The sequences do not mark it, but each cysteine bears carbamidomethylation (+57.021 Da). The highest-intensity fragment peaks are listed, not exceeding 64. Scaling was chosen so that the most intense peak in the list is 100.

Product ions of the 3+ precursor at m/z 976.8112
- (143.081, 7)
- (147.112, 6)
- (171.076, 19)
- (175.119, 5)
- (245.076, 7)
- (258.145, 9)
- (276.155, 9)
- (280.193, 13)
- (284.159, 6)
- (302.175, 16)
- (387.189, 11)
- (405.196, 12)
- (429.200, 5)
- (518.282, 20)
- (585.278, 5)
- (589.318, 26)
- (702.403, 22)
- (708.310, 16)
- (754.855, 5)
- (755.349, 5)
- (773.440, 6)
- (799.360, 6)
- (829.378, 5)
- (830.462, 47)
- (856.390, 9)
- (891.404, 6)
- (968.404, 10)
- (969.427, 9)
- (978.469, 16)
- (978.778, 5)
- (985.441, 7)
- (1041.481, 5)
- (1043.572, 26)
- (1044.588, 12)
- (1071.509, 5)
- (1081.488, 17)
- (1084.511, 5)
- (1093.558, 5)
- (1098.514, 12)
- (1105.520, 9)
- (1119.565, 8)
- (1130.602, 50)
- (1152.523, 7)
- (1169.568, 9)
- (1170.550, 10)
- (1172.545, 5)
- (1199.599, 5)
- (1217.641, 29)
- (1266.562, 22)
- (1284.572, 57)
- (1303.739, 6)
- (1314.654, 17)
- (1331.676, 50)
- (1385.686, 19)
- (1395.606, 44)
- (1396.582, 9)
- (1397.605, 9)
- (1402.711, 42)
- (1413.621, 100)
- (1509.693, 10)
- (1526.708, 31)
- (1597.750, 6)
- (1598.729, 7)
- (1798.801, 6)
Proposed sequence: QAQQERDELADEIANSSGK[Formyl]GALALEEK (very likely, 90%)
Formula: C120H198N36O49
Theoretical neutral mass: 2927.4108 Da
Bond coverage: 19 of 26
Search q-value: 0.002
From protein: Myosin-9 (MYH9, P35579)
Position in protein: 1698-1724
Neutral mass: 2927.412 Da
Order not shown by the fragments: Q1-D7, G18-K19
Marked peaks:
- 1413.62: b12
- 1284.57: b11
- 1130.60: y11
- 1331.68: y13
- 830.46: y8
- 1395.61: b12-18
- 1402.71: y14
- 1526.71: b13
- 1217.64: y12
- 589.32: y5
- 1043.57: y10
- 1266.56: b11-18
- 702.40: y6
- 518.28: y4
- 1385.69: y14-17
- 1081.49: b9-17
- 1314.65: y13-17
- 1098.51: b9
- 405.20: y3
- 387.19: y3-18
- 968.40: b8-17
- 1170.55: b22^2
- 1509.69: b13-17
- 856.39: b7
- 258.15: y2-18
- 1396.58: b12-17
- 276.16: y2
- 985.44: b8
- 245.08: internal DE
- 1152.52: b10-17
- 1597.75: b14
- 1798.80: b16
- 773.44: y7
- 147.11: y1
- 891.40: b16-17^2
- 429.20: internal DELA
- 755.35: b13-17^2
- 754.86: b13-18^2
- 1041.48: b19-17^2
- 585.28: b10^2

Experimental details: Sampled organism(s): Homo sapiens. FFPE kidney sections on PEN slides, deparaffinized; glomeruli laser-microdissected; proteins extracted by heating at 98°C in Tris/zwittergent, reduced with TCEP, alkylated with iodoacetamide, digested with trypsin/LysC; label-free LC-MS/MS on Q Exactive. Sample details: material: kidney glomeruli (laser-microdissected, FFPE biopsy); clinical group: membranous nephropathy. Digestion of the proteins employed trypsin. Instrument for these spectra: Q Exactive.